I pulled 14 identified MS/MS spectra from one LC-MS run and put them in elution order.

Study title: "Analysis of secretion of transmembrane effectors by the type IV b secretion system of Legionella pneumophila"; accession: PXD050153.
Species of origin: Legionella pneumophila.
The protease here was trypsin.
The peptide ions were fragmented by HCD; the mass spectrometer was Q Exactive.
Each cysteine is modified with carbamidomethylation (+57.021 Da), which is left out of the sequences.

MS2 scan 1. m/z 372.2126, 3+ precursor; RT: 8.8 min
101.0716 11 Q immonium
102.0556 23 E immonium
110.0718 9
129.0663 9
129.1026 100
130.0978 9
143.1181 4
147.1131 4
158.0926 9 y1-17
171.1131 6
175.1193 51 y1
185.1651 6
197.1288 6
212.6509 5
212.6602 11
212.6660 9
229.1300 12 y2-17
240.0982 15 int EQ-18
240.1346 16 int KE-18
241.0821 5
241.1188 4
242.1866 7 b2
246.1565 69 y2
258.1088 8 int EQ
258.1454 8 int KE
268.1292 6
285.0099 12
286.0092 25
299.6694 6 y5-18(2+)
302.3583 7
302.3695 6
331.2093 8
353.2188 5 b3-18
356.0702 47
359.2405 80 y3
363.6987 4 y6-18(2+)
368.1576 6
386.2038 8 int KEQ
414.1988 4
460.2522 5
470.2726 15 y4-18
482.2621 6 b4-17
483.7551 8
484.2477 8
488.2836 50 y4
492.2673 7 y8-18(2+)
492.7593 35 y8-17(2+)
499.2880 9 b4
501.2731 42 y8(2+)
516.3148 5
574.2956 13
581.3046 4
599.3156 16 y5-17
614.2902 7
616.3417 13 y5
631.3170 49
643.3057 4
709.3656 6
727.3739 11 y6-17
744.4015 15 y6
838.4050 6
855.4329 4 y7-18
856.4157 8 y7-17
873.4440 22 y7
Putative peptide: IKEQQEIAR (99%)
Chemical formula: C47H83N15O16 | Calculated mass: 1113.6142 Da | Explained intensity: 58% | Bond coverage: 8 of 8 | Residues the ladder does not order: none

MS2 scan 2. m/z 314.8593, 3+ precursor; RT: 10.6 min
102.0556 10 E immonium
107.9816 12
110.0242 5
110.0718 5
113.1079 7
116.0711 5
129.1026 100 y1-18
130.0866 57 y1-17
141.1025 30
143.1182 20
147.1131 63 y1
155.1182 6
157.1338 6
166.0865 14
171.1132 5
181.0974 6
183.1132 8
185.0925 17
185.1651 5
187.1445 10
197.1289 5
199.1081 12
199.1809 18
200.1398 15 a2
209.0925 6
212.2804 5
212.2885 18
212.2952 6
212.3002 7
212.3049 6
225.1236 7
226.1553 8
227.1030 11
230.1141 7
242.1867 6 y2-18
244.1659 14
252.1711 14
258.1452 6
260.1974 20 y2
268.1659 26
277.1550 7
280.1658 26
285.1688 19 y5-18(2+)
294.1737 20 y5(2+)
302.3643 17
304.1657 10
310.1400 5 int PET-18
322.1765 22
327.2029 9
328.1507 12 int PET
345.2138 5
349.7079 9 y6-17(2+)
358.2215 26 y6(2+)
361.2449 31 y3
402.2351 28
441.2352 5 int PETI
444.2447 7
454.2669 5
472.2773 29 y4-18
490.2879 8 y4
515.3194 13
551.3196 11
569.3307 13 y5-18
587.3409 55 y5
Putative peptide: NIKPETIK (99%)
Chemical formula: C42H75N11O13 | Calculated mass: 941.5546 Da | Explained intensity: 50% | Bond coverage: 6 of 7 | Residues the ladder does not order: N1-I2

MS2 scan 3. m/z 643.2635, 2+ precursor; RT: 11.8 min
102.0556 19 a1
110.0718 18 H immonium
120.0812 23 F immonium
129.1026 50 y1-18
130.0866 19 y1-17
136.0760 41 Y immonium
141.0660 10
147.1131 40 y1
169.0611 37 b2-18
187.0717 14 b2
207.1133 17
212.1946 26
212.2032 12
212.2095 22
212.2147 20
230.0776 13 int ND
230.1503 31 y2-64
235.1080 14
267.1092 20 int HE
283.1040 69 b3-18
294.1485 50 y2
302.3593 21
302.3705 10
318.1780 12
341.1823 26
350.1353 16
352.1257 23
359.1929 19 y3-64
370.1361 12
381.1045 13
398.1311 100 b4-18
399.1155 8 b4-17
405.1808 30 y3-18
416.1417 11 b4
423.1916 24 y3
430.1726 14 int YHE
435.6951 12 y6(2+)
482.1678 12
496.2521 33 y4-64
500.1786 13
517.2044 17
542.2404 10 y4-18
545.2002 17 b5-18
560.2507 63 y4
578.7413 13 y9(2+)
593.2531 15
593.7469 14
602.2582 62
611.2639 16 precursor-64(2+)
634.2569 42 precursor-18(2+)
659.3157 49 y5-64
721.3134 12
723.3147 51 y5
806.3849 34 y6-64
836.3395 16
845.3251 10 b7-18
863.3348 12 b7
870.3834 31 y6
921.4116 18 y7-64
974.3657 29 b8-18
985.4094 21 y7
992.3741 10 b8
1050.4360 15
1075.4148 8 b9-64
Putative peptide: EGNDFYHEM[+15.9949]K (99%)
Chemical formula: C55H76N14O20S | Calculated mass: 1284.5081 Da | Explained intensity: 73% | Bond coverage: 9 of 9 | Protein: ATP synthase subunit beta (atpD, Q5ZRA1) | Residues the ladder does not order: none

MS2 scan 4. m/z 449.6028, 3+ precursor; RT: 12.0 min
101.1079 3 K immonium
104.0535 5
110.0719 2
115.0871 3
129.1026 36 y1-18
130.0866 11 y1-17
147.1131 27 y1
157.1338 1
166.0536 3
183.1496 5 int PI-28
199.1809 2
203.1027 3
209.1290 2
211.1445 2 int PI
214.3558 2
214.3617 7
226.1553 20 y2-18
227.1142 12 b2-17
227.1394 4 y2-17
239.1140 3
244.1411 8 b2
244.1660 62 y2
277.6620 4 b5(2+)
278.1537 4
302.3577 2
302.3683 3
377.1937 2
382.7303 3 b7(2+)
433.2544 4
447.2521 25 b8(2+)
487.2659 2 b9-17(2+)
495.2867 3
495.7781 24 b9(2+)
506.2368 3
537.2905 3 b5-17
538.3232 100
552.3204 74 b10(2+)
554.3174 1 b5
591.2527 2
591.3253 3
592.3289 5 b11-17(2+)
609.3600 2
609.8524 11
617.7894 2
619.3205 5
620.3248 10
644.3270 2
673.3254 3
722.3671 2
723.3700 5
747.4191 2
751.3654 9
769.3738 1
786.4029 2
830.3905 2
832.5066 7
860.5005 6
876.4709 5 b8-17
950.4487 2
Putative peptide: SRPGRPIEPIPK (99%)
Chemical formula: C60H103N19O16 | Calculated mass: 1345.7830 Da | Explained intensity: 59% | Bond coverage: 7 of 11 | Residues the ladder does not order: S1-R2, P3-R5, P6-I7

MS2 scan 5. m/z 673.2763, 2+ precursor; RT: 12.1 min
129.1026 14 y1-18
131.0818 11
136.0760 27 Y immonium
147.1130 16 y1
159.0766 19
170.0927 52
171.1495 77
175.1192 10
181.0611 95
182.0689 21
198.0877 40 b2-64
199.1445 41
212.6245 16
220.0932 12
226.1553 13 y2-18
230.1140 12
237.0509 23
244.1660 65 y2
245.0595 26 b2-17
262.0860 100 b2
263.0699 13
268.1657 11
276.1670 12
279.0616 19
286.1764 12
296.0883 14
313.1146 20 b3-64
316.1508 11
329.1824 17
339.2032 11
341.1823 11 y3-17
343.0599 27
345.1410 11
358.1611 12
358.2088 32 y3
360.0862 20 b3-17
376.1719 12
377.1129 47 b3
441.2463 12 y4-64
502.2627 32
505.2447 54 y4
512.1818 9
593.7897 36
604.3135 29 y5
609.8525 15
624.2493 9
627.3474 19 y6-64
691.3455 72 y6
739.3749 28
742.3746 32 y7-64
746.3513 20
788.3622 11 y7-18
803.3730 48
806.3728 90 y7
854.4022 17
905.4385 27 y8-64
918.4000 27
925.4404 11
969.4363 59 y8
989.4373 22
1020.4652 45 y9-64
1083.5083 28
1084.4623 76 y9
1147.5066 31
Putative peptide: NM[+15.9949]DYDSVM[+15.9949]NPK (99%)
Chemical formula: C54H84N14O22S2 | Calculated mass: 1344.5326 Da | Explained intensity: 51% | Bond coverage: 9 of 10 | Protein: Trigger factor (tig, Q5ZUD8) | Residues the ladder does not order: N1-M2

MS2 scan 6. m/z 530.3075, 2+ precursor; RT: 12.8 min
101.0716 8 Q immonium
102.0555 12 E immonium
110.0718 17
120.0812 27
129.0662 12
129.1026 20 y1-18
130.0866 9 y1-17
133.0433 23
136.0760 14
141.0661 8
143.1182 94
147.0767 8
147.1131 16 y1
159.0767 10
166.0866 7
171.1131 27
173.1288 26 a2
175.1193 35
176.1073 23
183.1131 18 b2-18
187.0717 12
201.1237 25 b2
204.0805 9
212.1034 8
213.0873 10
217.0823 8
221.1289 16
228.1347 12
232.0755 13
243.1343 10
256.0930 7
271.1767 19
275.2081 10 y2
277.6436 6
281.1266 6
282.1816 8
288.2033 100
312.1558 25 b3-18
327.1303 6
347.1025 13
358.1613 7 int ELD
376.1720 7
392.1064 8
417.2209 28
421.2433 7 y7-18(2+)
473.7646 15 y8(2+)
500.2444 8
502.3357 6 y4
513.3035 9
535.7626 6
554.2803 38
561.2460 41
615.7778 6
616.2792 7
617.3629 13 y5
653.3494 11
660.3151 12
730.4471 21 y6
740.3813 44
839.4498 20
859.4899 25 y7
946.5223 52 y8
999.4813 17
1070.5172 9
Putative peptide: ISELDQVKK (99%)
Chemical formula: C46H82N12O16 | Calculated mass: 1058.5972 Da | Explained intensity: 27% | Bond coverage: 7 of 8 | Residues the ladder does not order: Q6-V7

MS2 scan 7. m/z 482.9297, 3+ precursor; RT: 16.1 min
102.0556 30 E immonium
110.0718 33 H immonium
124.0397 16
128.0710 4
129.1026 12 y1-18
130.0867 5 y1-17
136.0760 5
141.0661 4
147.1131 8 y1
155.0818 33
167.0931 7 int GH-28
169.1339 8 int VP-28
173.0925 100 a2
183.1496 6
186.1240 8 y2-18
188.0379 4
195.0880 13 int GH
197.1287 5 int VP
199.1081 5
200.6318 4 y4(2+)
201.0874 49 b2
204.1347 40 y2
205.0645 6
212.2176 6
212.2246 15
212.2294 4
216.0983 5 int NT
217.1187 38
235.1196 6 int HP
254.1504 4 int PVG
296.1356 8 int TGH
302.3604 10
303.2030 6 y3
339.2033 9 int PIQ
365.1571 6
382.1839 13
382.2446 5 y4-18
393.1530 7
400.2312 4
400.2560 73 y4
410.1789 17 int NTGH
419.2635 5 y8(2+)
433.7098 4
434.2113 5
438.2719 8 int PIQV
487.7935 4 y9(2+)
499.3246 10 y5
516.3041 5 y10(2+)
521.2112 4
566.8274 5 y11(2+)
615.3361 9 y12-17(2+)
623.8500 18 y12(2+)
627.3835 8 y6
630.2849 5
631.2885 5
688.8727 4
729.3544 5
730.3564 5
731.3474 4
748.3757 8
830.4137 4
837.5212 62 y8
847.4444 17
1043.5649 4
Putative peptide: AENTGHPIQVPVGK (99%)
Chemical formula: C63H103N19O20 | Calculated mass: 1445.7627 Da | Explained intensity: 69% | Bond coverage: 11 of 13 | Protein: ATP synthase subunit beta (atpD, Q5ZRA1) | Residues the ladder does not order: A1-E2, P7-I8

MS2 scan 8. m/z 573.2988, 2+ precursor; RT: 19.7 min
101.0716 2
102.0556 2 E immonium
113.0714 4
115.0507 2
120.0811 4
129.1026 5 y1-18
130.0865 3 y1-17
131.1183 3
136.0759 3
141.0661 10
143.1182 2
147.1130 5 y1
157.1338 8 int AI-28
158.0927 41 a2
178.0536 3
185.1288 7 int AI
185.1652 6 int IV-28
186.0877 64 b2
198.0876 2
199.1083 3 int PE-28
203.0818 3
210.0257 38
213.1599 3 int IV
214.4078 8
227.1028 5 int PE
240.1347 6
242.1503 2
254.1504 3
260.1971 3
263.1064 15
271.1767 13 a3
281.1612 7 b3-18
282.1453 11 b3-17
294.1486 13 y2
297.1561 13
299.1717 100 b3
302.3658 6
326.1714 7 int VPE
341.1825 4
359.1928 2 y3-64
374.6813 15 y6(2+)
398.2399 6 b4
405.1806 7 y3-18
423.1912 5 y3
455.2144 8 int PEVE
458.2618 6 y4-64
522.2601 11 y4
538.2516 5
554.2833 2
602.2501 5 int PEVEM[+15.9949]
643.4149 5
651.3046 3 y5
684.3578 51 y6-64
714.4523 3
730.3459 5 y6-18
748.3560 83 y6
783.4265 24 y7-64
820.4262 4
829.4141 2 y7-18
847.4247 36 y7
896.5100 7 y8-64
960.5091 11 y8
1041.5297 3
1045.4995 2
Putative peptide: NAIVPEVEM[+15.9949]K (99%)
Chemical formula: C49H84N12O17S | Calculated mass: 1144.5798 Da | Explained intensity: 79% | Bond coverage: 8 of 9 | Residues the ladder does not order: N1-A2

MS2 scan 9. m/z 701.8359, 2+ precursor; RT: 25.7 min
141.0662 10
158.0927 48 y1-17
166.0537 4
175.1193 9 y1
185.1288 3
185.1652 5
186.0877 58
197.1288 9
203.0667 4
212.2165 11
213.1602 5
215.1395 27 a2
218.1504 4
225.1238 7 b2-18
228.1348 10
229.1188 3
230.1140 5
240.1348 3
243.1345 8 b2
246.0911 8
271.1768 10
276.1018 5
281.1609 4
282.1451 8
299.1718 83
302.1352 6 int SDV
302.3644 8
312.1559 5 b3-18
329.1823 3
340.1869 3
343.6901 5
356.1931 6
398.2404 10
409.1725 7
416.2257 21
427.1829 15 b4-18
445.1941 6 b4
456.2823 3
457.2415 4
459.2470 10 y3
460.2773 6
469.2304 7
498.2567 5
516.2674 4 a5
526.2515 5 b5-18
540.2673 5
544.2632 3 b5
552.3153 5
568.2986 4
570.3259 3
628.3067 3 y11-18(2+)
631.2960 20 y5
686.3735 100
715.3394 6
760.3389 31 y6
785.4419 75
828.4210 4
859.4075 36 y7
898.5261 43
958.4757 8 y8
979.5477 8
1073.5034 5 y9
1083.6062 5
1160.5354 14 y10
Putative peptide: ELSDVVEGDFHR (98%)
Chemical formula: C60H91N17O22 | Calculated mass: 1401.6525 Da | Explained intensity: 31% | Bond coverage: 8 of 11 | Residues the ladder does not order: E1-L2, G8-D9, F10-H11

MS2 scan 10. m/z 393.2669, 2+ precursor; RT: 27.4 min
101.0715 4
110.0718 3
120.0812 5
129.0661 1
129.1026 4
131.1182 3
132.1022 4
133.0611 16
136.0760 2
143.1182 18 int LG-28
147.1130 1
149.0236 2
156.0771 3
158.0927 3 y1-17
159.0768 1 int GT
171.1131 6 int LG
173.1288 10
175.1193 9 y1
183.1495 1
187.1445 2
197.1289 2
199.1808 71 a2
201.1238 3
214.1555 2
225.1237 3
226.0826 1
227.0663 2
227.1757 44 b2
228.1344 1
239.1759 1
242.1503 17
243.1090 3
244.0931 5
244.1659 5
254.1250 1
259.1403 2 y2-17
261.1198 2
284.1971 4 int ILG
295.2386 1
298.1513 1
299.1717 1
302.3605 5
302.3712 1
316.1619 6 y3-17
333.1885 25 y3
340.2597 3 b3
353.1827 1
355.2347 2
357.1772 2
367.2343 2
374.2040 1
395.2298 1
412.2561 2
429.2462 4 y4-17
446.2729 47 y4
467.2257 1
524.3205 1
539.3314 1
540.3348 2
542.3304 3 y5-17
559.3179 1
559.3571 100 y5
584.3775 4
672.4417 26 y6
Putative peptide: ILILGTR (95%)
Chemical formula: C36H68N10O9 | Calculated mass: 784.5171 Da | Explained intensity: 72% | Bond coverage: 5 of 6 | Residues the ladder does not order: G5-T6

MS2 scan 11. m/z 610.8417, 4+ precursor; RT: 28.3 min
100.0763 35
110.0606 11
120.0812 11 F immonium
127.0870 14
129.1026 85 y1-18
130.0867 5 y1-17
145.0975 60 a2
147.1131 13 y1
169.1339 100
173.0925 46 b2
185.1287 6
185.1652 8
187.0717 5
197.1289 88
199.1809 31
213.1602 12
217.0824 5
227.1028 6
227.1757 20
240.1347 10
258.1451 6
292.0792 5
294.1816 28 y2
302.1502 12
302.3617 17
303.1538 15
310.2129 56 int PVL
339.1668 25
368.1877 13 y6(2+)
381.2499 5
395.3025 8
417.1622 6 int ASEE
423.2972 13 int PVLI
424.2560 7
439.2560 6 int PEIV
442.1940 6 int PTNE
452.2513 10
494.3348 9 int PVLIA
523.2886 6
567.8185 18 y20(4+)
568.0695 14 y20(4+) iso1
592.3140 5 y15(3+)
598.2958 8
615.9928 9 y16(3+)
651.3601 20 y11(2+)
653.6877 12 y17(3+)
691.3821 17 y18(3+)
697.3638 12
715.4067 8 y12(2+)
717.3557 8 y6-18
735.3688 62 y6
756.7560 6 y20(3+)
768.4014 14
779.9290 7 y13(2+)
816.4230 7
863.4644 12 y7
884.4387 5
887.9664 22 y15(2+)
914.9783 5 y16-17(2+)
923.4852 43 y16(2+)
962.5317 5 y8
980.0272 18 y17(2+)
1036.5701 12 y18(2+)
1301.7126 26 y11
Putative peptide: ATPVLIASEEKPEIVKPTNEFK (99%)
Chemical formula: C111H182N26O35 | Calculated mass: 2439.3261 Da | Explained intensity: 57% | Bond coverage: 13 of 21 | Protein: DNA translocase FtsK (JBJ86_14875, A0A129WBF9) | Residues the ladder does not order: A1-T2, P3-V4, S8-E9, P12-I14, P17-E20

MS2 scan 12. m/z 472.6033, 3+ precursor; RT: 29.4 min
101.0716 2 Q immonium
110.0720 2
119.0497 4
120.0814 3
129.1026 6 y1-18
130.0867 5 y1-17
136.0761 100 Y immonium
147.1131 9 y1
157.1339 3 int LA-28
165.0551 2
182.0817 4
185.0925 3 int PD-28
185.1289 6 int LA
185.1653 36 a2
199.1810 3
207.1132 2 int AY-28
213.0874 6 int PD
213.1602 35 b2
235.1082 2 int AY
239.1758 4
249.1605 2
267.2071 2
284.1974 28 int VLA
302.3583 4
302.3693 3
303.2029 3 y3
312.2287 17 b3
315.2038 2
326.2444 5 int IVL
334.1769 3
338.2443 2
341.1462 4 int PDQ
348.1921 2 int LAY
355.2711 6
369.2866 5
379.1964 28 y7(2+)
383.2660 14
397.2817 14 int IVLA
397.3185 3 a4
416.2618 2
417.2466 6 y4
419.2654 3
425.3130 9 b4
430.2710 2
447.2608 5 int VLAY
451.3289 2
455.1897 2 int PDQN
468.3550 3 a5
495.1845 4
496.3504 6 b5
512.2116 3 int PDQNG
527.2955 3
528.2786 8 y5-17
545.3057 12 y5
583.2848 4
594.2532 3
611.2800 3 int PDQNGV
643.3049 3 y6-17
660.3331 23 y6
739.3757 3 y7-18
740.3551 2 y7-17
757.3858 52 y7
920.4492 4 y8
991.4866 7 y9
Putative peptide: VIVLAYPDQNGVK (99%)
Chemical formula: C65H106N16O19 | Calculated mass: 1414.7820 Da | Explained intensity: 85% | Bond coverage: 10 of 12 | Protein: Enhanced entry protein EnhA (C3928_04245, A0A0C9NYS4) | Residues the ladder does not order: V1-I2, G11-V12

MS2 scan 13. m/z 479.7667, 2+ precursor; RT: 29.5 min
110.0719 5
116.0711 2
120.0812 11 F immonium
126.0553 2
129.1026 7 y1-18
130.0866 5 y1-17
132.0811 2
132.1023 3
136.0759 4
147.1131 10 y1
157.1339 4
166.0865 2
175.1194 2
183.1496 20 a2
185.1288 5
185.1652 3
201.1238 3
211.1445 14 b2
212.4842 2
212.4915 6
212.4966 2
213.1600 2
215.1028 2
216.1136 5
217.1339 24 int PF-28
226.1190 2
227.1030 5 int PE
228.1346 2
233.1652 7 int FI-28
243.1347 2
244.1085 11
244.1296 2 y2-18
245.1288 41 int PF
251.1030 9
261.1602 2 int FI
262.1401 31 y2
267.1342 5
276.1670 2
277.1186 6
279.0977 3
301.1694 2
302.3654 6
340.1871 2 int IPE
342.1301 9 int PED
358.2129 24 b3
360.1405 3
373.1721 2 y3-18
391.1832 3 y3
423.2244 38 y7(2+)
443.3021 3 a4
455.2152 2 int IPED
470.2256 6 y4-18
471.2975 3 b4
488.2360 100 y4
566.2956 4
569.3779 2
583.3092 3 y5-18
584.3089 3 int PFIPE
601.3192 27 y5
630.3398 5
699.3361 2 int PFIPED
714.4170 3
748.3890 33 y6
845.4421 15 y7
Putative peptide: LPFIPEDK (99%)
Chemical formula: C46H71N9O13 | Calculated mass: 957.5171 Da | Explained intensity: 79% | Bond coverage: 7 of 7 | Protein: Dihydrolipoyl dehydrogenase (lpdA, A0AAN5R582) | Residues the ladder does not order: none

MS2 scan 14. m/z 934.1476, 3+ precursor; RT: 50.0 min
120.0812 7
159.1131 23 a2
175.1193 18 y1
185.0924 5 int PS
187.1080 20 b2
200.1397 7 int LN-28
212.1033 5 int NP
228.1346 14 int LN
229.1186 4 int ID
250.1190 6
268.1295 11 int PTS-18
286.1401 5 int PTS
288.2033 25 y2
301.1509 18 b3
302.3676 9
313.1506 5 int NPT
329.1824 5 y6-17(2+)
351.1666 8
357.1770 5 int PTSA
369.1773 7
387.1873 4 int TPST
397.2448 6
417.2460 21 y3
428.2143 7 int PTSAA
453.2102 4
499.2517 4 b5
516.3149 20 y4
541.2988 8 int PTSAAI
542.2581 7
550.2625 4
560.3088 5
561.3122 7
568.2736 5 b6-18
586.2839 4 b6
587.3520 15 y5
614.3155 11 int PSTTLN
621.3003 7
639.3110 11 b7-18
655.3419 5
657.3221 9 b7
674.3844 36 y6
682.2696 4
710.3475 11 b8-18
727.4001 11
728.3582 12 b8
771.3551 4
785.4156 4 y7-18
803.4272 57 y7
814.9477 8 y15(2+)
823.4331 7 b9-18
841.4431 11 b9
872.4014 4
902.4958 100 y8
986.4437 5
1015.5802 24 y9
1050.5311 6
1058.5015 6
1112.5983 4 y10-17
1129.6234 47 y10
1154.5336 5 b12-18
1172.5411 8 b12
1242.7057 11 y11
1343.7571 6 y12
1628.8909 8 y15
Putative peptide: SVNPTSAAIDDTPSTTLNIVESAVELR (99%)
Chemical formula: C118H198N32O46 | Calculated mass: 2799.4138 Da | Explained intensity: 84% | Bond coverage: 20 of 26 | Residues the ladder does not order: S1-V2, P4-T5, D10-T12, P13-T15